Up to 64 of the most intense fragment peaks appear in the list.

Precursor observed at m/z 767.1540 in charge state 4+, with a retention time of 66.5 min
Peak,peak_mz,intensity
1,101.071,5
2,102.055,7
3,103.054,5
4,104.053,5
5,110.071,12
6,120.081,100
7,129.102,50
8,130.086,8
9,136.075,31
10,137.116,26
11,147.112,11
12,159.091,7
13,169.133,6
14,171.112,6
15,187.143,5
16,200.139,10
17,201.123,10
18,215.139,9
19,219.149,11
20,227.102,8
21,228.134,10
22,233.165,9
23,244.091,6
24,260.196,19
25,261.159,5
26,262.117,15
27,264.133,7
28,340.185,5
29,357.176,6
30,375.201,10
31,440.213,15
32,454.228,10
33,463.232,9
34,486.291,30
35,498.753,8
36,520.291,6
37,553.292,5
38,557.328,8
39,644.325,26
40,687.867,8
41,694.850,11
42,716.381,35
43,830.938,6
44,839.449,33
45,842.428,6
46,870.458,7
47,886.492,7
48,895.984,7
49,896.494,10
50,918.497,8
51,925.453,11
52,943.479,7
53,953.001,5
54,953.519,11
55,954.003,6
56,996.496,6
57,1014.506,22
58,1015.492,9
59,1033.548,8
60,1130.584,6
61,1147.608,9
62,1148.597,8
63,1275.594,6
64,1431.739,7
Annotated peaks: y1 = 147.112, y2 = 260.196, y4 = 486.291, y5 = 557.328, y8 = 886.492, y9 = 1033.548, y10 = 1147.608, y12++ = 687.867, y13 = 1431.739, y13++ = 716.381, y15++ = 839.449, y16++ = 895.984, y17++ = 953.001, b6 = 644.325, b8 = 842.428, b9 = 943.479, b10 = 1014.506, b13++ = 694.850, y1-H2O = 129.102, y1-NH3 = 130.086, y10-NH3 = 1130.584, y15-NH3++ = 830.938, b3-NH3 = 340.185, b9-H2O = 925.453, b9-H2O++ = 463.232, b10-H2O = 996.496, b10-H2O++ = 498.753, internal-NL-CO = 200.139, internal-EP = 227.102, internal-NL = 228.134, internal-LF-CO = 233.165, internal-LF = 261.159, internal-FN = 262.117, internal-FNL = 375.201, E immonium = 102.055, F immonium = 120.081, y16++ iso1 = 896.494
Proposed peptide: KVEGTEPTTAFNLFVGNLNFNKSAPELK
Reliability: confident, 99%
Elemental formula: C139H217N35O43 | Calculated mass: 3064.5870 Da | Matched intensity: 69% | Bonds covered: 16 of 27 | Protein: Nucleolin (NCL, P19338) | Taxon: Homo sapiens | Measured neutral mass: 3064.587 Da | Residues the ladder does not order: K1-E6, P7-T8, F14-V15, N17-L18, N21-S23, P25-E26

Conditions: The biological source of the sample is Homo sapiens. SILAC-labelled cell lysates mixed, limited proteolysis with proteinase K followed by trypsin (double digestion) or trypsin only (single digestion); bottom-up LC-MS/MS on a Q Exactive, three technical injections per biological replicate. Which fragmentation method? HCD.